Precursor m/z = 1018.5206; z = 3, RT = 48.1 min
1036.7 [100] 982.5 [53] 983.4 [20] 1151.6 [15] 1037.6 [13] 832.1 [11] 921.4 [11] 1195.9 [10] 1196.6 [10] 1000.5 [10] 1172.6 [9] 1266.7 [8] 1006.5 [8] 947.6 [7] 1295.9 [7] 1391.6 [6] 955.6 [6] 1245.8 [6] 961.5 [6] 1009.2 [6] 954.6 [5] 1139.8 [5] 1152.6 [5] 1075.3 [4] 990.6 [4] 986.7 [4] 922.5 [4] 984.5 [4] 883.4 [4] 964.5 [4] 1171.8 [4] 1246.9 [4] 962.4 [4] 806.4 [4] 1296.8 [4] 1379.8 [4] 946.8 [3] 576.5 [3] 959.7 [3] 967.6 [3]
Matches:
  PEVVVDDEVPGPSAPWIDPSPQPQSLGLK: highly likely, 90%
Calculated mass: 3052.5393 Da
Precursor mass error: +0.2 ppm
Cleavages seen: 9 of 28
Assigned peaks:
1036.7 [100](y(20)^2+) 982.5 [53](b(9)) 983.4 [20](b(9) isotope) 1151.6 [15](y(11)) 1037.6 [13](?) 832.1 [11](y(15)^2+) 921.4 [11](?) 1195.9 [10](?) 1196.6 [10](?) 1000.5 [10](b(19)^2+) 1172.6 [9](?) 1266.7 [8](y(12)) 1006.5 [8](?) 947.6 [7](?) 1295.9 [7](?) 1391.6 [6](b(14)) 955.6 [6](?) 1245.8 [6](?) 961.5 [6](?) 1009.2 [6](?) 954.6 [5](?) 1139.8 [5](?) 1152.6 [5](y(11) isotope) 1075.3 [4](?) 990.6 [4](?) 986.7 [4](?) 922.5 [4](?) 984.5 [4](?) 883.4 [4](b(8)) 964.5 [4](b(9)-H2O) 1171.8 [4](?) 1246.9 [4](?) 962.4 [4](?) 806.4 [4](?) 1296.8 [4](?) 1379.8 [4](y(13)) 946.8 [3](?) 576.5 [3](y(11)^2+) 959.7 [3](y(18)^2+) 967.6 [3](y(9))

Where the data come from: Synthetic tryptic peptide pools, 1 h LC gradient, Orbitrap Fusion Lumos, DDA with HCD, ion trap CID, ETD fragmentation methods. Recorded for this sample: run type: standard; material: synthetic tryptic peptide pool. Fragmentation technique: CID. Fragment m/z values are accurate only to about 0.5. No biological sample was used; the peptides were synthesised.